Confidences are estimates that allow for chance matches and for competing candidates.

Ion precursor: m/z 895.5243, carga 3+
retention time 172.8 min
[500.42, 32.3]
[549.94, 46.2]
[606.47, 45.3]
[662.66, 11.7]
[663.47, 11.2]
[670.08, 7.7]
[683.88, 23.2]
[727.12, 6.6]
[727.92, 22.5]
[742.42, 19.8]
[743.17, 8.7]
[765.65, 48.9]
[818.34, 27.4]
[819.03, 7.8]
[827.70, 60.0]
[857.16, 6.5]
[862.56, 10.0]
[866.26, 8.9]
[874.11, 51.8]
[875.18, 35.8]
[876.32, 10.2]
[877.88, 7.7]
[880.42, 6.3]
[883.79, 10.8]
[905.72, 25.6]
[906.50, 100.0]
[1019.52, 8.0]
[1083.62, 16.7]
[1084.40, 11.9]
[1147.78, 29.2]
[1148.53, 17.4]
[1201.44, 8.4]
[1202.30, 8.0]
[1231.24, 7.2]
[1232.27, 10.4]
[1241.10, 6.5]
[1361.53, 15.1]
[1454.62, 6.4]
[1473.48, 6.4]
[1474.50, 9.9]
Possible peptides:
#1 [TMT6plex]-K[TMT6plex]GEILVIIEK[TMT6plex]PEEQWW [very strong, 99%]
PTMs: a TMT 6/10/11-plex tag on the N-terminus, a TMT 6/10/11-plex tag on K1 and a TMT 6/10/11-plex tag on K10
Precursor mass error: -1.7 ppm
Matched intensity: 62%
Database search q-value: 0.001
Organism: Homo sapiens
Measured neutral mass: 2683.551 Da
Order not shown by the fragments: K1-L5, I8-E9, P11-E12
Labelled peaks: {"874.11": "y6", "500.42": "b5 2+", "549.94": "b6 2+", "606.47": "b7 2+", "727.92": "b9 2+", "906.50": "b10 2+", "1019.52": "b12 2+", "1083.62": "b13 2+", "1147.78": "b14 2+", "765.65": "b14 3+", "1241.10": "b15 2+", "827.70": "b15 3+", "875.18": "y6 isotope"}

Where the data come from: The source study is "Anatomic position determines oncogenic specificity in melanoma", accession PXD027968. Organism: Homo sapiens. Recorded for this sample: strain: WM3918; material: melanoma cells; genotype: CRKL overexpression; extract: anti-V5 immunoprecipitation; multiplexed groups: V5-tagged CRKL bait (6 replicates) and untagged CRKL control (5 replicates). Protease used: trypsin. Run on Orbitrap Fusion Lumos, fragmented with CID. Low-resolution MS/MS; allow 0.5 m/z on fragment masses.